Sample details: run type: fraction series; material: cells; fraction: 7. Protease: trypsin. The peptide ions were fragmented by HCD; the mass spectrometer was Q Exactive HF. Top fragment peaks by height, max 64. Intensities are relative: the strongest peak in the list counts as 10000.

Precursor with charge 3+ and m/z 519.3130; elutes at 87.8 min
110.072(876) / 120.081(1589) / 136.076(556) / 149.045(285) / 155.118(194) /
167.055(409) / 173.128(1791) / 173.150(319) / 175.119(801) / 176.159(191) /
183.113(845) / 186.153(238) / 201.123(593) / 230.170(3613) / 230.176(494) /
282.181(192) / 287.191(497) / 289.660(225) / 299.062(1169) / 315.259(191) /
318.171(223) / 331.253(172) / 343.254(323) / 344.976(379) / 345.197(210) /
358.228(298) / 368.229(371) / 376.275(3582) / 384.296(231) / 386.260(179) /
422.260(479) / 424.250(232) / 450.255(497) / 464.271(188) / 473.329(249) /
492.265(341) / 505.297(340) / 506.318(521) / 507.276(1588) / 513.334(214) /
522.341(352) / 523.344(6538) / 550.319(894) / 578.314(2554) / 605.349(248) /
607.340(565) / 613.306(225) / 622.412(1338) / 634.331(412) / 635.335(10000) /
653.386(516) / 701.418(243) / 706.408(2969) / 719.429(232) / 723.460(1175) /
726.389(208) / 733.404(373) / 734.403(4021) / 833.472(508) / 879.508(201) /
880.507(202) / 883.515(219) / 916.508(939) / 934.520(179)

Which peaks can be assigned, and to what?
- 376.275: y1 +K[TMT6plex]
- 523.344: y2 +F
- 622.412: y3 +V
- 723.460: y4 +T
- 287.191: b1 +[TMT6plex]-G
- 450.255: b2 +Y
- 507.276: b3 +G
- 578.314: b4 +A
- 635.335: b5 +G
- 734.403: b6 +V
- 833.472: b7 +V
- 934.520: b8 +T
- 506.318: y2-NH3
- 916.508: b8-H2O
- 422.260: a2
- 550.319: a4
- 607.340: a5
- 706.408: a6
- 173.128: internal VT-CO
- 183.113: internal VT-H2O
- 201.123: internal VT
- 120.081: immonium F
- 136.076: immonium Y
- 230.170: intact tag

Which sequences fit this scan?
[TMT6plex]-GYGAGVVTVFK[TMT6plex], probability 0.99

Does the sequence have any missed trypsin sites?
Count: 0.

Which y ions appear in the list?
y1, y2, y3 and y4.

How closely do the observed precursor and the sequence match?
The error is -0.2 ppm, given a calculated m/z of 519.3131.